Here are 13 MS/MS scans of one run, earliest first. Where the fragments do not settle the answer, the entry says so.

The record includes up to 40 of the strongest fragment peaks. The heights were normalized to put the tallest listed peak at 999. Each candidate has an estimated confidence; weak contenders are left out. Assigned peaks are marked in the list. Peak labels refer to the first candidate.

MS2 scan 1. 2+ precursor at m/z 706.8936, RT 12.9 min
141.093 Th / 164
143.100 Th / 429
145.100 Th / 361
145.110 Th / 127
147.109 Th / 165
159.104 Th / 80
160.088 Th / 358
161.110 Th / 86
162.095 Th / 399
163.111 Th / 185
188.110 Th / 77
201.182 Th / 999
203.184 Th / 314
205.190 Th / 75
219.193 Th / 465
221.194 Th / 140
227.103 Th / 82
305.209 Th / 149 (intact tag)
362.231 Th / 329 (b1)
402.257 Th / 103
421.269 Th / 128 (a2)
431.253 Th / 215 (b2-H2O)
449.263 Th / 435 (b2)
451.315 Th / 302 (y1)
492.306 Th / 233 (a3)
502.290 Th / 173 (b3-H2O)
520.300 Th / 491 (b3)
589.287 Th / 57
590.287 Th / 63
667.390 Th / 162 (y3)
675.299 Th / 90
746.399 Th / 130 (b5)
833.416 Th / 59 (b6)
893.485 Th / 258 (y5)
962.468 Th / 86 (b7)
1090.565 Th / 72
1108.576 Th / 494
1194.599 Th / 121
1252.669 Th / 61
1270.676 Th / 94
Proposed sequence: [iTRAQ8plex]-GSAPESEK[iTRAQ8plex] (confidence 99%)
Mods: an iTRAQ 8-plex tag on the N-terminus and an iTRAQ 8-plex tag on K8
Elemental formula: C46[13C]14H101N15[15N]2O21
Share of listed intensity explained: 36%
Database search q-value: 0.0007
Order not shown by the fragments: P4-E5

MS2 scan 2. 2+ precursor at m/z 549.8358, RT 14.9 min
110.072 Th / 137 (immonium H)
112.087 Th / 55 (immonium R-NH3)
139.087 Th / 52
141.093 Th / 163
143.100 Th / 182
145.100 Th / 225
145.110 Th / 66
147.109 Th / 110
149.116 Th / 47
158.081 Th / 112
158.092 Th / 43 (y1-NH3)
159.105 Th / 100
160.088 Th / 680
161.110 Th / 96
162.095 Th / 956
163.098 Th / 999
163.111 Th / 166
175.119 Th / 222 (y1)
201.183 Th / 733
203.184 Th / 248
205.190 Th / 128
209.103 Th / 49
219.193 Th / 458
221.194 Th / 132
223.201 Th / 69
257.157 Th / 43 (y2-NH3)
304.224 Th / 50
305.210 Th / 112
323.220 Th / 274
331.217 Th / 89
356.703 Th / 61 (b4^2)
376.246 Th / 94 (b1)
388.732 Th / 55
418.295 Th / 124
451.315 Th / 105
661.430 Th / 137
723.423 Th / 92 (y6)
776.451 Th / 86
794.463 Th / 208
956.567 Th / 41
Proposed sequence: [iTRAQ8plex]-AHAQLVR (confidence 90%)
Mods: an iTRAQ 8-plex tag on the N-terminus
Elemental formula: C41[13C]7H83N16[15N]O12
Share of listed intensity explained: 10%
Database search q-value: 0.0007
Order not shown by the fragments: H2-Q4, L5-V6

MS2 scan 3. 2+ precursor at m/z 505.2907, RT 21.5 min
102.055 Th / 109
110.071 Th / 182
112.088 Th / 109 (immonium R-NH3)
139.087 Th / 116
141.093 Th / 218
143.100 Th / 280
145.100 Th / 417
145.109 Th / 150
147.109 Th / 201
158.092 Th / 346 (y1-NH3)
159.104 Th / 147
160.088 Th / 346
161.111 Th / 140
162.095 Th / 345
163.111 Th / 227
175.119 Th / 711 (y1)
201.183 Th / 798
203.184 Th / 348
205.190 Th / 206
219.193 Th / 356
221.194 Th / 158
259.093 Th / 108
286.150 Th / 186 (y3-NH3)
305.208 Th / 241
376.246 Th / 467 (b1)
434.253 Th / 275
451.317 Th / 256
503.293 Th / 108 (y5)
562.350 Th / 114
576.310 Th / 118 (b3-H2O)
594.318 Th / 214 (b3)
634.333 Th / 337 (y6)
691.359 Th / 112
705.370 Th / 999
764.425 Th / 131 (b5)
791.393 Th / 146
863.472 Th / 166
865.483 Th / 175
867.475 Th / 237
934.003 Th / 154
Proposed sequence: [iTRAQ8plex]-AMSIGAR (confidence 98%)
Mods: an iTRAQ 8-plex tag on the N-terminus
Elemental formula: C35[13C]7H76N13[15N]O12S
Share of listed intensity explained: 26%
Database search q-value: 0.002
Order not shown by the fragments: I4-G5

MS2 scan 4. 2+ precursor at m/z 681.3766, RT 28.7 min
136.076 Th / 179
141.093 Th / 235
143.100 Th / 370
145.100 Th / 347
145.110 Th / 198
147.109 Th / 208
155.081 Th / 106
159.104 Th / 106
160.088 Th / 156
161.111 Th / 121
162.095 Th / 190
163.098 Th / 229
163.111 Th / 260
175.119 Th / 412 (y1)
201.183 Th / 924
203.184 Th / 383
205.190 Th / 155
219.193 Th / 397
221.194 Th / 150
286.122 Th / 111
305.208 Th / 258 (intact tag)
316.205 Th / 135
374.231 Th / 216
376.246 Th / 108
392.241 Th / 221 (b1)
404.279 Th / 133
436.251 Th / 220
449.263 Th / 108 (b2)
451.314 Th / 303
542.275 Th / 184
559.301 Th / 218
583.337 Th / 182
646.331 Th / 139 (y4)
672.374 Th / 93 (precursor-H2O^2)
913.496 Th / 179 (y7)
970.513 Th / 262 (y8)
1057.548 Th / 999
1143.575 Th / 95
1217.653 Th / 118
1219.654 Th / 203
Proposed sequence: [iTRAQ8plex]-SGPGIWRER (confidence 90%)
Mods: an iTRAQ 8-plex tag on the N-terminus
Elemental formula: C53[13C]7H96N19[15N]O16
Share of listed intensity explained: 17%
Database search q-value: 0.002
Order not shown by the fragments: P3-I5, W6-E8

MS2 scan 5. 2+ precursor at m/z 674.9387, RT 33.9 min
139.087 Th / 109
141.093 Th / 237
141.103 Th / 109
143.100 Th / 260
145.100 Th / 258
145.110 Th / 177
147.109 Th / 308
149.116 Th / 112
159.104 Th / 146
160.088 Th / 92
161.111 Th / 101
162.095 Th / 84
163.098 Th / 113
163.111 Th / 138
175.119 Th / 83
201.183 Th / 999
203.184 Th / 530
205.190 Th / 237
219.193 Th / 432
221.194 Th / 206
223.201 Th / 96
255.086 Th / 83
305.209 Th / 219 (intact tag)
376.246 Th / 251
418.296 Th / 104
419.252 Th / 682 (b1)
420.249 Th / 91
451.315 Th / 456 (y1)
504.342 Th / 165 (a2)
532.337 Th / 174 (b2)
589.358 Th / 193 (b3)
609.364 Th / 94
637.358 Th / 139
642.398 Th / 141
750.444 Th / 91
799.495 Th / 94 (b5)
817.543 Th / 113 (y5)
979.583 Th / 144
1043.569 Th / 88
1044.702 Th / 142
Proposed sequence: [iTRAQ8plex]-NIGPLVK[iTRAQ8plex] (confidence 98%)
Mods: an iTRAQ 8-plex tag on the N-terminus and an iTRAQ 8-plex tag on K7
Elemental formula: C48[13C]14H109N15[15N]2O15
Share of listed intensity explained: 25%
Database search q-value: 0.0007
Order not shown by the fragments: P4-L5

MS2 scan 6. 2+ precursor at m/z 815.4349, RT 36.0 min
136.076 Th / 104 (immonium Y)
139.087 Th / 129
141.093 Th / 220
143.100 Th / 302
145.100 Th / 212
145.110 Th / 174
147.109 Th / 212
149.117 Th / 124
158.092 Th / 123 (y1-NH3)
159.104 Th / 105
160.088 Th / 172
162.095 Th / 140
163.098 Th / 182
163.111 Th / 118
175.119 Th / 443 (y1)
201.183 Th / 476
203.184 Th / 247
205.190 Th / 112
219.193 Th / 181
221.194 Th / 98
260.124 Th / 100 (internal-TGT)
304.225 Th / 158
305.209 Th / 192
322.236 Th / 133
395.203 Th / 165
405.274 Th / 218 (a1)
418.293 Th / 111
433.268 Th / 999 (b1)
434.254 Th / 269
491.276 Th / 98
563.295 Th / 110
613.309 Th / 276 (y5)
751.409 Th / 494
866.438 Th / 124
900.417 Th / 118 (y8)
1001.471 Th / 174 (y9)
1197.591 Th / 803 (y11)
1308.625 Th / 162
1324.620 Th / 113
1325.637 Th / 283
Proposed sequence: [iTRAQ8plex]-QPVTGTEGAFYR (confidence 90%)
Mods: an iTRAQ 8-plex tag on the N-terminus
Elemental formula: C66[13C]7H112N19[15N]O22
Share of listed intensity explained: 37%
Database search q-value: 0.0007
Order not shown by the fragments: P2-V3, G5-E7, G8-Y11

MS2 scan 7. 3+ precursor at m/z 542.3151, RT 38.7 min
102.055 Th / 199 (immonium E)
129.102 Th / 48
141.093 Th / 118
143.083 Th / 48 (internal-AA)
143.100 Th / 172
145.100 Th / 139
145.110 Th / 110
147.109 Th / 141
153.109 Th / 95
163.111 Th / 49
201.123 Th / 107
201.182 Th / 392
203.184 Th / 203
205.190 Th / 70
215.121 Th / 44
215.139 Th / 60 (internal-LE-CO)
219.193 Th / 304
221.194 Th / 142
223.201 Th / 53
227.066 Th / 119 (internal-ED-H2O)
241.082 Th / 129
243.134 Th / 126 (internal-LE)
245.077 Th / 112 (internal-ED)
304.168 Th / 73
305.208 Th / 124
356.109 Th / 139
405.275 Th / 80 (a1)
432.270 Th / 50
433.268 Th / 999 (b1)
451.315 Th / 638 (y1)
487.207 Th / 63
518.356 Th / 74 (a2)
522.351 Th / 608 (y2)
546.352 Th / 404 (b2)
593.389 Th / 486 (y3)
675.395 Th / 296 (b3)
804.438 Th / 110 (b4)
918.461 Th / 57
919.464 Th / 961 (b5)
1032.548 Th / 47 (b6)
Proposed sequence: [iTRAQ8plex]-QLEEDIAAK[iTRAQ8plex] (confidence 99%)
Mods: an iTRAQ 8-plex tag on the N-terminus and an iTRAQ 8-plex tag on K9
Elemental formula: C57[13C]14H121N17[15N]2O23
Share of listed intensity explained: 66%
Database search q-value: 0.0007
Order not shown by the fragments: none

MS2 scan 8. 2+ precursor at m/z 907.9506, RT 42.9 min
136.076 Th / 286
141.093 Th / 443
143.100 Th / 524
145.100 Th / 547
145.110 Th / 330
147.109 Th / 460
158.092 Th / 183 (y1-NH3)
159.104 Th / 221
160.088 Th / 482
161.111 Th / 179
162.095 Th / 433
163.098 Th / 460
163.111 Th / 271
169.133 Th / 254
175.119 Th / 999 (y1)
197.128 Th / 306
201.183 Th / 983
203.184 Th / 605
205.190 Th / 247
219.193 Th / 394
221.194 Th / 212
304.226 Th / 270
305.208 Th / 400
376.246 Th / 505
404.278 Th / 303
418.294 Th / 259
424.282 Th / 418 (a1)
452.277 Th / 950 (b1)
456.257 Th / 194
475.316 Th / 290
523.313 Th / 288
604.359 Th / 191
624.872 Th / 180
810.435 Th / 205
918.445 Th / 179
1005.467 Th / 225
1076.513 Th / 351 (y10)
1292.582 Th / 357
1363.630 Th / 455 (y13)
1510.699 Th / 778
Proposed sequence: [iTRAQ8plex]-FTGEEVHGTSGSFR (confidence 60%); alternatively another sequence or form (confidence 40%)

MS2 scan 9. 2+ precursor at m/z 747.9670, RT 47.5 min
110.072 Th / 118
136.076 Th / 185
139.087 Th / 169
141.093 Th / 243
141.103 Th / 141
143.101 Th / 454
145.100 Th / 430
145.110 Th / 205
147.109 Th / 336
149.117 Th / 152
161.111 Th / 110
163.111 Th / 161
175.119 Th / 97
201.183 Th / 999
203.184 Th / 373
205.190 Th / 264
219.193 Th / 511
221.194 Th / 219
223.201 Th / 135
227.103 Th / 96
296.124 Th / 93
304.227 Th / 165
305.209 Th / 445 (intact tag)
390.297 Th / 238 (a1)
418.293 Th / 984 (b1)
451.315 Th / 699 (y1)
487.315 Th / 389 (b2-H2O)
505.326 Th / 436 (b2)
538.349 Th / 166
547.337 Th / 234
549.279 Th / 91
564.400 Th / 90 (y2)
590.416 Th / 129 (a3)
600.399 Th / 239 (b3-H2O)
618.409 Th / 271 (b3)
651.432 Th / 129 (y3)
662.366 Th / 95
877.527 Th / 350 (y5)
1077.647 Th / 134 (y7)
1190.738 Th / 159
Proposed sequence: [iTRAQ8plex]-ISLPESLK[iTRAQ8plex] (confidence 98%)
Mods: an iTRAQ 8-plex tag on the N-terminus and an iTRAQ 8-plex tag on K8
Elemental formula: C54[13C]14H119N15[15N]2O19
Share of listed intensity explained: 41%
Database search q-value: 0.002
Order not shown by the fragments: P4-E5

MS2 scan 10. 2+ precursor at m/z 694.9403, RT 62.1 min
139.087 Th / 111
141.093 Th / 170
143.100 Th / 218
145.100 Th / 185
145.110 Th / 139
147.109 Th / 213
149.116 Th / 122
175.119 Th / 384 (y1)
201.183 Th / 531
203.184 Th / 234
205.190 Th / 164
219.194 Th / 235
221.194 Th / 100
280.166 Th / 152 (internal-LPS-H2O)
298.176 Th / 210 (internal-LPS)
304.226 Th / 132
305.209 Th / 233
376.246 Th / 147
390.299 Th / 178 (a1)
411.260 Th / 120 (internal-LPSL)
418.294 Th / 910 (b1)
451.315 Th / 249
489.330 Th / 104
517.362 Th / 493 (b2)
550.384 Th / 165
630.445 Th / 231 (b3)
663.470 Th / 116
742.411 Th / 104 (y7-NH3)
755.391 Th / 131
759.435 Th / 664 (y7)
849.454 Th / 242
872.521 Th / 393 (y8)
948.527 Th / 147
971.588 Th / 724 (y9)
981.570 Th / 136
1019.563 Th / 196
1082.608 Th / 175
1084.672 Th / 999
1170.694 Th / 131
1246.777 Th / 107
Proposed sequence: [iTRAQ8plex]-LVLPSLISSR (confidence 90%)
Mods: an iTRAQ 8-plex tag on the N-terminus
Elemental formula: C56[13C]7H113N16[15N]O17
Share of listed intensity explained: 44%
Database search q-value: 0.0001
Order not shown by the fragments: P4-S9

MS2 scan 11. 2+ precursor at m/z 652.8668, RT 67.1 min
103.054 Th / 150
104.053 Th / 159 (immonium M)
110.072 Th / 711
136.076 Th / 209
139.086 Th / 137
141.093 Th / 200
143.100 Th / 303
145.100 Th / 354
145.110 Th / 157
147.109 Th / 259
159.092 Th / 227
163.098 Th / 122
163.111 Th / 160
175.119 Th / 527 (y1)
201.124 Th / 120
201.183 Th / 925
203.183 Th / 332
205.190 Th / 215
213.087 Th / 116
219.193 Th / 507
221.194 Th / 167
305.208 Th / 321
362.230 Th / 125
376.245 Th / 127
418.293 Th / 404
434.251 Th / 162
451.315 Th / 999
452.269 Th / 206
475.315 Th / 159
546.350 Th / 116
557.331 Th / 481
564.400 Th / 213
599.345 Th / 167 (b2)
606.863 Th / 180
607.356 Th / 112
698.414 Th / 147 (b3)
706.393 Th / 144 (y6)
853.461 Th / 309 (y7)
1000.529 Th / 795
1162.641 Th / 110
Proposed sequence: [iTRAQ8plex]-FFVMTSLR (confidence 90%)
Mods: an iTRAQ 8-plex tag on the N-terminus
Elemental formula: C54[13C]7H97N14[15N]O14S
Share of listed intensity explained: 13%
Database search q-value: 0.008
Order not shown by the fragments: M4-L7

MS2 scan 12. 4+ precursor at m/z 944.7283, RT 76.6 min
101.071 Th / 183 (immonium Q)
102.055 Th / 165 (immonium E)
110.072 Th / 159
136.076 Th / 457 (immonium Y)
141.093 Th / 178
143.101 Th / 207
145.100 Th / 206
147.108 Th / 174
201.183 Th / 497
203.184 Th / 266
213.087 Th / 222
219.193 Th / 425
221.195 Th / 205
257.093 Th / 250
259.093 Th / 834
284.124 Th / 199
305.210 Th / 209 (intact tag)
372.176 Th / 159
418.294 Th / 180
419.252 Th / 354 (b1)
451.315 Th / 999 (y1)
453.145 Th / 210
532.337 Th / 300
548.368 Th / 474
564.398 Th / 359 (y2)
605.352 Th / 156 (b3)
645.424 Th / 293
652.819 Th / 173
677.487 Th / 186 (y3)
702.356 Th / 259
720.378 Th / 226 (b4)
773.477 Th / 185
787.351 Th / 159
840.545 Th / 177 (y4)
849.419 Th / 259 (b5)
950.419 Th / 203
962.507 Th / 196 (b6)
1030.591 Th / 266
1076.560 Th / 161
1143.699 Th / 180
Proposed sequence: [iTRAQ8plex]-NSVDELNNNVEAVSQTSSSSFQYMYLLK[iTRAQ8plex] (confidence 90%)
Mods: an iTRAQ 8-plex tag on the N-terminus and an iTRAQ 8-plex tag on K28
Elemental formula: C150[13C]14H259N41[15N]2O56S
Share of listed intensity explained: 36%
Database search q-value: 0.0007
Order not shown by the fragments: S2-V3, N7-M24

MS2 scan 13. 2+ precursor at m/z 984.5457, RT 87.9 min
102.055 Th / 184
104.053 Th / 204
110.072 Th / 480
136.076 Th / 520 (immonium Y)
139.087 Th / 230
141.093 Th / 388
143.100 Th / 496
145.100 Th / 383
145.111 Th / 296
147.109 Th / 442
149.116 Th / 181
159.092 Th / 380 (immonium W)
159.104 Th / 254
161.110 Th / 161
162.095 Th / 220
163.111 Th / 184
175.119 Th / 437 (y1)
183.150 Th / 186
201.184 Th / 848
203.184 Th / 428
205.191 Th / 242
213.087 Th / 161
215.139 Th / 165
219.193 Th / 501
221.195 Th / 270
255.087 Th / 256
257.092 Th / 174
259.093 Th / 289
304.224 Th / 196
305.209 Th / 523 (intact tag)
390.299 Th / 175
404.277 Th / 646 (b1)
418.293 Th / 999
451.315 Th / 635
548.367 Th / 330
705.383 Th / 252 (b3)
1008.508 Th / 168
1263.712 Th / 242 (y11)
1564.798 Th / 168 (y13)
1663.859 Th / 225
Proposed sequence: [iTRAQ8plex]-VWDLAQQVVLSSYR (confidence 60%); alternatively another sequence or form (confidence 40%)

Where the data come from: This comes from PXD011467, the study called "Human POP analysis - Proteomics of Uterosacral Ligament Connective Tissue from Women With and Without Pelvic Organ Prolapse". The sample material stems from Homo sapiens. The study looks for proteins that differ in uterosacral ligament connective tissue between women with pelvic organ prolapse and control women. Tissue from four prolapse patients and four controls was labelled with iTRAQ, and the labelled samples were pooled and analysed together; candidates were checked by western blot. Sample conditions: material: uterosacral ligament connective tissue. Proteolysis: trypsin. Recorded on Q Exactive.